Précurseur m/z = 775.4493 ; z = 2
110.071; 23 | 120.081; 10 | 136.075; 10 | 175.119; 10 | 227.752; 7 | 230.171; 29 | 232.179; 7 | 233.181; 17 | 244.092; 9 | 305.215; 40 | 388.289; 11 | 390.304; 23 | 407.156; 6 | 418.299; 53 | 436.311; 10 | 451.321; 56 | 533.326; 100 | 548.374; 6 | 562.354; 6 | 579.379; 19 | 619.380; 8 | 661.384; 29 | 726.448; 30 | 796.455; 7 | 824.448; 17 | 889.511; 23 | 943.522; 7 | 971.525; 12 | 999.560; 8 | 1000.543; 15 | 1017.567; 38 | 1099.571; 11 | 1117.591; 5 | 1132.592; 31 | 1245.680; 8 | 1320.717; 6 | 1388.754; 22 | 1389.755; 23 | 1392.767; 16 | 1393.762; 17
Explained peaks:
533.326 → b2
451.321 → y1
418.299 → b1
305.215 → cleaved tag
1017.567 → y5
1132.592 → y6
726.448 → y3
661.384 → b3
390.304 → a1
889.511 → y4
579.379 → y2
824.448 → b4
1000.543 → y5-NH3
971.525 → b5
1099.571 → b6
120.081 → F immonium
136.075 → Y immonium
244.092 → internal N[Deamidated]Q
796.455 → a4
943.522 → a5
562.354 → y2-NH3
407.156 → internal N[Deamidated]QY
Top hit: [TMTpro]-LN[Deamidated]QYFQK[TMTpro]
Conf.: firm
Formula: C60[13C]14H114N12[15N]4O19
Precursor error: +2.8 ppm
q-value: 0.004
Protein's organism: Homo sapiens
Measured neutral mass: 1548.884 Da

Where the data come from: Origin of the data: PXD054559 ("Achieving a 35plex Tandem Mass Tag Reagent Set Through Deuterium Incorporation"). Derived from Homo sapiens. Cell lysis in 8 M urea/EPPS, reduction (TCEP), alkylation (iodoacetamide), chloroform-methanol precipitation, Lys-C/trypsin digestion, TMTpro/TMTproD labelling with bridge channel, pooling, Sep-Pak desalting; Orbitrap Exploris 480 / Eclipse LC-MS/MS. Sample conditions: material: cells. The proteins had been digested by trypsin. Ions fragmented via HCD.